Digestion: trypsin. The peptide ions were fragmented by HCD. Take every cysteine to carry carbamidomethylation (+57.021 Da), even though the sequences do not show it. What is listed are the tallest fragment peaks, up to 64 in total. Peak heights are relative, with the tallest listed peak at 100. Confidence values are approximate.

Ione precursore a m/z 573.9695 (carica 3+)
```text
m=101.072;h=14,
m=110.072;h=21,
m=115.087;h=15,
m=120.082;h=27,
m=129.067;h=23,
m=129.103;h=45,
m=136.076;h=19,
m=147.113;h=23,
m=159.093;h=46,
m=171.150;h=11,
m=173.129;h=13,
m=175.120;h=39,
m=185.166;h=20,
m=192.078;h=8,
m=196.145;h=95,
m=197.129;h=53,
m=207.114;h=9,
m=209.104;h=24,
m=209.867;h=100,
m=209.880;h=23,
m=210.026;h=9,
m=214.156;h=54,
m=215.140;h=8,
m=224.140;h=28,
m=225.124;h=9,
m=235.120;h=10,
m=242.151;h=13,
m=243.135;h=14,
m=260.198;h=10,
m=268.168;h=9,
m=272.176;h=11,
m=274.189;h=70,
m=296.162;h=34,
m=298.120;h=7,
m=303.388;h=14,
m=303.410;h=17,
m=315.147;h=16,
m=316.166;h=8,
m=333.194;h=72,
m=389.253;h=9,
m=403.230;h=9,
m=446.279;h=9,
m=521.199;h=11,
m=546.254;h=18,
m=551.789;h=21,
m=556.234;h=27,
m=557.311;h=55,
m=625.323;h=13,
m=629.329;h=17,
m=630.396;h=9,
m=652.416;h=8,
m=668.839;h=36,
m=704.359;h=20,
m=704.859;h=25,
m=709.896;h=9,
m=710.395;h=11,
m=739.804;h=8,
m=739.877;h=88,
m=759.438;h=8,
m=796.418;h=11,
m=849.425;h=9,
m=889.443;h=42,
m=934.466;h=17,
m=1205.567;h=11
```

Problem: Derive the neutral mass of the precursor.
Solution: Taking the proton mass 1.00728 off the m/z and then multiplying by 3 gives 1718.887 Da.

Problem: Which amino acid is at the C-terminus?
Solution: R, that is, arginine.

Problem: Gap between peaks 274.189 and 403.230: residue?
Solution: Gap: 129.041 | Match: glutamate (E) | Residue mass: 129.043

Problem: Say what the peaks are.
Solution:
- 101.072: a1
- 120.082: imm(F)
- 136.076: imm(Y)
- 175.120: y1
- 214.156: a2
- 224.140: b2-H2O
- 225.124: b2-NH3
- 242.151: b2
- 274.189: y2
- 296.162: b3-NH3
- 403.230: y3
- 551.789: y9²⁺
- 625.323: y10²⁺
- 629.329: y5
- 668.839: y11²⁺
- 704.359: y12²⁺
- 704.859: y12²⁺+i
- 739.877: y13²⁺
- 796.418: y14²⁺
- 889.443: y7

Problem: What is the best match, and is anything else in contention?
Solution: QIAASFGRPYPEEVR
Confidence: 99%

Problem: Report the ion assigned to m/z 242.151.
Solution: Peak m/z 242.151 -> b2: the first 2 residues (QI), charge 1+.

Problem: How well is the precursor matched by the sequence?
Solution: Theoretical m/z = 573.9653, thus error = +7.3 ppm.

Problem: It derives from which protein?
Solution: pseudouridine 5'-phosphatase (Gs1l, E2QCN9), residues 33 to 47.